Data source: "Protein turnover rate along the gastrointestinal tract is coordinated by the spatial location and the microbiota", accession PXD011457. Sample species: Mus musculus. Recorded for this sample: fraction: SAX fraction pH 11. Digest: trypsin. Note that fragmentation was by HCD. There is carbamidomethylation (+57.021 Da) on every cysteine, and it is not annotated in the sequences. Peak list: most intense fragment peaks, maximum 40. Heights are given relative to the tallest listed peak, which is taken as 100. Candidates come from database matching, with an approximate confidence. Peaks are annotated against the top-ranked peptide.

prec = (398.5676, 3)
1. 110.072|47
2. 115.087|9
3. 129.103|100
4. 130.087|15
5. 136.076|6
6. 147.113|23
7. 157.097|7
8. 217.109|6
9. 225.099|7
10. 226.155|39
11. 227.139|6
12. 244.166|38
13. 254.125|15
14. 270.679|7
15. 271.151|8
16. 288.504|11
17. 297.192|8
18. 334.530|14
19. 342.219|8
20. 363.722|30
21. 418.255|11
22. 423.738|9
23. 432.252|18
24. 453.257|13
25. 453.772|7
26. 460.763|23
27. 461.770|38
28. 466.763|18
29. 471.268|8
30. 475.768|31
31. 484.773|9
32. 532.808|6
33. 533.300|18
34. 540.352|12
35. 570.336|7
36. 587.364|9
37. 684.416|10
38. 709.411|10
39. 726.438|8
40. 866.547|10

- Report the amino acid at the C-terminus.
  Lysine (K)

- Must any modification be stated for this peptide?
  No.

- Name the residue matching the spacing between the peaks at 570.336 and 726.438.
  Here the gap is 156.102, a match for arginine (R) with its residue mass of 156.101.

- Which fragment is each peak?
  - 147.113: y1 +K
- 244.166: y2 +P
- 271.151: b2 +NR
- 471.268: b4 +LS
- 570.336: b5 +V
- 726.438: b6 +R
- 363.722: b6²⁺
- 432.252: b7²⁺ +H
- 475.768: b8²⁺ +S
- 129.103: y1-H2O
- 130.087: y1-NH3
- 226.155: y2-H2O
- 227.139: y2-NH3
- 157.097: y3-H2O²⁺
- 254.125: b2-NH3
- 453.257: b4-H2O
- 709.411: b6-NH3
- 423.738: b7-NH3²⁺
- 466.763: b8-H2O²⁺
- 225.099: internal-HS
- 110.072: H immonium

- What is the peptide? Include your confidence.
  NRLSVRHSPK [very high, 99%]

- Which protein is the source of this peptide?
  Epidermal growth factor receptor kinase substrate 8-like protein 2 (Eps8l2, Q99K30), residues 455 to 464.